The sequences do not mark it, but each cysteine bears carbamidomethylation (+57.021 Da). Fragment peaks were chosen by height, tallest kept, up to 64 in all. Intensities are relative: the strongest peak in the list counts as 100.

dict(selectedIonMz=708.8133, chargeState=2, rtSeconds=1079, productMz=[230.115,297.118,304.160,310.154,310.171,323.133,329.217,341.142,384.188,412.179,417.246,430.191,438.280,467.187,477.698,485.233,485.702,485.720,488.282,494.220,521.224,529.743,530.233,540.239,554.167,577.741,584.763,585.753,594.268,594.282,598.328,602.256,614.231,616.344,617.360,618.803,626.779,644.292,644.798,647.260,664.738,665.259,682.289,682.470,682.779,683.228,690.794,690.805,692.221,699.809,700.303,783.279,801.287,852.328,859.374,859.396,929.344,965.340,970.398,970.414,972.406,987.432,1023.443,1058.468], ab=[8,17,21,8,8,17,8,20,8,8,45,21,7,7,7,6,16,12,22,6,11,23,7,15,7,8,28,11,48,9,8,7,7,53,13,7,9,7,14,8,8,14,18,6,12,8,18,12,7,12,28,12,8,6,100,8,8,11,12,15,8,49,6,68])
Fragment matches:
m/z 304.160: y2 +ER
m/z 417.246: y3 +L
m/z 488.282: y4 +A
m/z 616.344: y5 +Q
m/z 859.374: y6 +Y[Phospho]
m/z 987.432: y7 +Q
m/z 494.220: y7 2+
m/z 1058.468: y8 +A
m/z 529.743: y8 2+
m/z 644.292: y10 2+ +TQ
m/z 430.191: b4
m/z 801.287: b6 +QY[Phospho]
m/z 929.344: b7 +Q
m/z 598.328: y5-H2O
m/z 970.398: y7-NH3
m/z 485.702: y7-NH3 2+
m/z 521.224: y8-NH3 2+
m/z 584.763: y9-H2O 2+
m/z 540.239: b5-H2O
m/z 783.279: b6-H2O
m/z 699.809: precursor-H2O 2+
m/z 700.303: precursor-NH3 2+
m/z 230.115: int. TQ
Suggested sequence: ETQAQY[Phospho]QALER 99%
Modifications: phosphorylation on Y6
Calculated monoisotopic mass: 1415.6082 Da
Precursor mass error: +2.7 ppm
Share of listed intensity explained: 57%
Cleavages seen: 8 of 10
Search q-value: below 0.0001
Observed mass: 1415.612 Da

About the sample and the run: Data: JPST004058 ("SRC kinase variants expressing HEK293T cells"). Species sampled: Homo sapiens. The digestion used trypsin.